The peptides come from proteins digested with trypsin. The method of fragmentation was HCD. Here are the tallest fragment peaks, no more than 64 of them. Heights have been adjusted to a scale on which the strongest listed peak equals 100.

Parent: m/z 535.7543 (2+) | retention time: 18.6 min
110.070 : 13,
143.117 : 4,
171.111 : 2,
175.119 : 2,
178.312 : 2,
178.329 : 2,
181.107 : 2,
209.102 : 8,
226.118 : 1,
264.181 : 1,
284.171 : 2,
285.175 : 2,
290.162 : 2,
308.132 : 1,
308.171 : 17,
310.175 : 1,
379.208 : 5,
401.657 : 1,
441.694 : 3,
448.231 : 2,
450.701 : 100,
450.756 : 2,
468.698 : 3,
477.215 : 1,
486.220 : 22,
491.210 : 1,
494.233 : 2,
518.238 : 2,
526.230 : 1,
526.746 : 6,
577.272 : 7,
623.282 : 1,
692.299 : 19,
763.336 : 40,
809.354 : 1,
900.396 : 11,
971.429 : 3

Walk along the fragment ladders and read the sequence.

Precursor m/z 535.7543, charge 2+, neutral mass 1069.494 Da.

y ladder from the C-terminus, baseline water + proton = 19.018:
y1 175.119: +156.101 = R
y3 448.231: +273.112 = possibly S + W
y4 577.272: +129.041 = E
y5 692.299: +115.027 = D
y6 763.336: +71.037 = A
y7 900.396: +137.060 = H
y8 971.429: +71.033 = A
What is left from the last y ion to MH+: 99.07 = V

Beginning at a proton (1.007), read the b ions from the N-terminus:
b2 171.111: +170.104 = possibly A + V, or G + L/I
b3 308.171: +137.060 = H
b4 379.208: +71.037 = A
b5 494.233: +115.025 = D
b6 623.282: +129.049 = E
b7 809.354: +186.072 = W
Beyond the last b ion, up to the whole peptide (MH+, less water): 243.14 = possibly D + K, or R + S

The complement of y 175.119 lies 87.04 from b 809.354: S

The peptide assignment is VAHADEWSR, for which the calculated mass is 1069.494 Da.

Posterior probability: 0.99
Fragment matches:
m/z 110.070: imm(H)
m/z 143.117: a2
m/z 171.111: b2
m/z 175.119: y1
m/z 181.107: internal AH-CO
m/z 209.102: internal AH
m/z 290.162: b3-H2O
m/z 308.171: b3
m/z 379.208: b4
m/z 441.694: y7-H2O^2+
m/z 448.231: y3
m/z 450.701: y7^2+
m/z 477.215: y8-H2O^2+
m/z 486.220: y8^2+
m/z 494.233: b5
m/z 526.746: p-H2O^2+
m/z 577.272: y4
m/z 623.282: b6
m/z 692.299: y5
m/z 763.336: y6
m/z 809.354: b7
m/z 900.396: y7
m/z 971.429: y8